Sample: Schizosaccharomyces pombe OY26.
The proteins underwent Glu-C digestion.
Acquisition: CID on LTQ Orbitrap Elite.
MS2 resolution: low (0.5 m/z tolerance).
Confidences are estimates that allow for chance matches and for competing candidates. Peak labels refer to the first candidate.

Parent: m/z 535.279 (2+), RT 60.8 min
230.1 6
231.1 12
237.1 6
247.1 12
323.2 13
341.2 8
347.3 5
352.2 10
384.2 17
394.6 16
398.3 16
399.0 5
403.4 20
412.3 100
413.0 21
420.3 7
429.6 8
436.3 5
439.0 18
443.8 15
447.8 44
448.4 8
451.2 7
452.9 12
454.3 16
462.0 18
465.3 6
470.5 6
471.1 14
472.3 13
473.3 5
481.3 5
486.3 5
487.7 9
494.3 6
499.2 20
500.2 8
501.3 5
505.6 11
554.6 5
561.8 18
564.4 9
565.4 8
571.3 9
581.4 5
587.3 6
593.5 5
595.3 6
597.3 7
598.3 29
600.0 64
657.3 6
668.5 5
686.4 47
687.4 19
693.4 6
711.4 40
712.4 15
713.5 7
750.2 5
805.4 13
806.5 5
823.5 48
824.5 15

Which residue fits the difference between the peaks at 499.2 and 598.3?
The spacing of 99.1 matches valine (V), whose residue mass is 99.1.

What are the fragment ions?
247.1  y2
384.2  y3
499.2  y4
598.3  y5
711.4  y6
420.3  y7^2+
231.1  b2
571.3  b5
686.4  b6
823.5  b7
412.3  b7^2+
481.3  y4-H2O
693.4  y6-H2O
341.2  b3-H2O
454.3  b4-H2O
805.4  b7-H2O
462.0  b8^2+ or y8-H2O^2+
500.2  y4 iso1
687.4  b6 iso1
712.4  y6 iso1
824.5  b7 iso1

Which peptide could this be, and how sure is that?
[Acetyl]-STKLVDHVE
Conf.: 99%

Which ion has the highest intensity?
Ion: b7^2+. m/z: 412.3. Corresponds to the first 7 residues (STKLVDH), charge 2+.

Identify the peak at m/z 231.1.
The annotation at m/z 231.1 is b2, which stands for the first 2 residues (ST), charge 1+.

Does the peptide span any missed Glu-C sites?
None.

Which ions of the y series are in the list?
y2, y3, y4, y5, y6 and y7.